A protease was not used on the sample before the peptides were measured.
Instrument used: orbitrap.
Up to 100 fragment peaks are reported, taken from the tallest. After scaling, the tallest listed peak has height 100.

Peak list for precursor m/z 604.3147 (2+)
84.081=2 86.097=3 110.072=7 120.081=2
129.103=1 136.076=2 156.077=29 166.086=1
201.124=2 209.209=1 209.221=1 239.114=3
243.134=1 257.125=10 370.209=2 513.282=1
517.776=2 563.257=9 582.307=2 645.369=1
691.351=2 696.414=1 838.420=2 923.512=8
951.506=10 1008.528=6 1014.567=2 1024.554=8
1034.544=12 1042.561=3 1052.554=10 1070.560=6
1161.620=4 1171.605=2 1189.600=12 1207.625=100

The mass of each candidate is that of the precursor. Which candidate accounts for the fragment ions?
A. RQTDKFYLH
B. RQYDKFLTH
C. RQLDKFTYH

B.

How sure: 99%
Annotated peaks: {"immonium K-NH3": 84.08, "immonium L/I": 86.10, "immonium H": 110.07, "immonium F": 120.08, "immonium Y": 136.08, "y1": 156.08, "y2-H2O": 239.11, "y2": 257.13, "y3": 370.21, "b8-H2O++": 517.78, "b4": 563.26, "y5": 645.37, "b5": 691.35, "b6": 838.42, "a7": 923.51, "b7": 951.51, "a8": 1024.55, "b8-H2O": 1034.54, "b8": 1052.55, "parent": 1207.63}